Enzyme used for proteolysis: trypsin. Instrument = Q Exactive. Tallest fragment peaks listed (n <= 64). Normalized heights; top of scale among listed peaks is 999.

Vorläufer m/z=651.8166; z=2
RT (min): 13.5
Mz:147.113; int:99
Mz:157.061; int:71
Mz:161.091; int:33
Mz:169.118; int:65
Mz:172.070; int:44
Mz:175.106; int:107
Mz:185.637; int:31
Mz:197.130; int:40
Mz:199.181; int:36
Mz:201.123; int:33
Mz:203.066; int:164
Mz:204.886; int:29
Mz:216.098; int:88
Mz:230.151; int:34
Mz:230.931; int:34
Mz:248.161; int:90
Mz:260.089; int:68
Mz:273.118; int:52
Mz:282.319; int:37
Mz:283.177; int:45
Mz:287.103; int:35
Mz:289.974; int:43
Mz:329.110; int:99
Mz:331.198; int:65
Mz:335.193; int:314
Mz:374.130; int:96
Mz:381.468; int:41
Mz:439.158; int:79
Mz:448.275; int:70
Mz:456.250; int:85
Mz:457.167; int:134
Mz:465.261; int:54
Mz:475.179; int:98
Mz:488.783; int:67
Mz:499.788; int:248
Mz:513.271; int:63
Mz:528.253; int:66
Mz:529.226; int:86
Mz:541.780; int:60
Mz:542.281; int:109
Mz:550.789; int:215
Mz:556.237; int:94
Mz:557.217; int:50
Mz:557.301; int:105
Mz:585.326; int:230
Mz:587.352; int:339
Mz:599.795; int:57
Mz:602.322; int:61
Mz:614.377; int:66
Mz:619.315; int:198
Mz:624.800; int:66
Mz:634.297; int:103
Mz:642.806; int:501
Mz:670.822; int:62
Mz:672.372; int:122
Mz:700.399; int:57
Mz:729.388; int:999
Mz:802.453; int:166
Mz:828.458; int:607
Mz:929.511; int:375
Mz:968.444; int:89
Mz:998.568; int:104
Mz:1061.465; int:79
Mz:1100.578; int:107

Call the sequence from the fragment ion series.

Neutral precursor mass: 1301.619 Da, from m/z 651.8166 at charge 2+.

y ladder, read from the C-terminal end, beginning with water plus a proton (19.018):
y1 147.113: +128.095 = K
y2 248.161: +101.048 = T
y3 335.193: +87.032 = S
y4 448.275: +113.082 = L/I
y6 672.372: +224.097 = a gap consistent with H + S
y7 729.388: +57.016 = G
y8 828.458: +99.070 = V
y9 929.511: +101.053 = T
y11 1100.578: +171.067 = a gap consistent with G + N
From the final y ion to the full peptide (MH+): 202.05 = a gap consistent with D + S

b ladder, read from the N-terminal end, beginning with a proton (1.007):
b2 203.066: +202.059 = a gap consistent with A + M, or C + V, or D + S
b3 260.089: +57.023 = G
b4 374.130: +114.041 = N
b5 475.179: +101.049 = T
b? 968.444: +493.265 = a gap of unknown composition
MH+ - H2O - last b ion: 316.17 = a gap of unknown composition

Sequence with mass gaps: {202.059}GNTVG{224.097}LSTK. L = Leu or Ile.

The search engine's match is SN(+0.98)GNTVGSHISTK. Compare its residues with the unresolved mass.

202.059 = SN(+0.98) (calculated 202.059)
224.097 = SH (calculated 224.091)
The peptide's calculated mass is 1301.621 Da.

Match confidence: 98%
What each peak is: 729.39 y7; 828.46 y8; 642.81 p-H2O++; 929.51 y9; 335.19 y3; 550.79 y11++; 203.07 b2; 457.17 b5-H2O; 672.37 y6; 542.28 y11-NH3++; 1100.58 y11; 147.11 y1; 475.18 b5; 374.13 b4; 556.24 b6-H2O; 248.16 y2; 968.44 b10; 216.10 internal NT; 456.25 y9-H2O++; 448.28 y4; 260.09 b3; 513.27 y10-H2O++; 541.78 y11-H2O++; 599.80 y12-NH3++; 465.26 y9++; 273.12 internal GNT; 557.22 b6-NH3; 172.07 internal GN; 230.15 y2-H2O; 201.12 internal TV